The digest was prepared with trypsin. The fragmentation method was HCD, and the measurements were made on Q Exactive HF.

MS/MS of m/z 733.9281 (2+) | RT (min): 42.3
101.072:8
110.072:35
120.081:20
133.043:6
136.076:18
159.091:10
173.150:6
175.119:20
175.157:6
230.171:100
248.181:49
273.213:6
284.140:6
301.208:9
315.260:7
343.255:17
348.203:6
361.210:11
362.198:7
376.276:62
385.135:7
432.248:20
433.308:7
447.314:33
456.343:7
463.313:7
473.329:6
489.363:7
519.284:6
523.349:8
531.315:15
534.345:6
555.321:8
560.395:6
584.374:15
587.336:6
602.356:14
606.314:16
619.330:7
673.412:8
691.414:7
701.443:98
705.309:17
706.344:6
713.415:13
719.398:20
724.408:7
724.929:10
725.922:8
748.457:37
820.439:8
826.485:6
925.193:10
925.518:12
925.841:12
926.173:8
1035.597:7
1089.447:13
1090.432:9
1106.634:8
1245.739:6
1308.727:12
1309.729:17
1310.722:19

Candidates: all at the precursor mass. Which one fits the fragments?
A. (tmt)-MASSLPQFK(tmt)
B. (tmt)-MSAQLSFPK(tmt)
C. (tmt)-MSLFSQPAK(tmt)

A, peptide (tmt)-MASSLPQFK(tmt). b and y ions matched to peaks: 10 for A, 5 for B and 4 for C.

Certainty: secure
Explained peaks: 230.17 (cleaved tag) | 376.28 (y(1)+) | 748.46 (y(4)+) | 719.40 (b(5)+) | 432.25 (b(2)+) | 120.08 (immonium F) | 606.31 (b(4)+) | 361.21 (b(1)+) | 724.93 (p-H2O++) | 101.07 (immonium Q) | 523.35 (y(2)+) | 1106.63 (y(8)+) | 1035.60 (y(7)+) | 519.28 (b(3)+)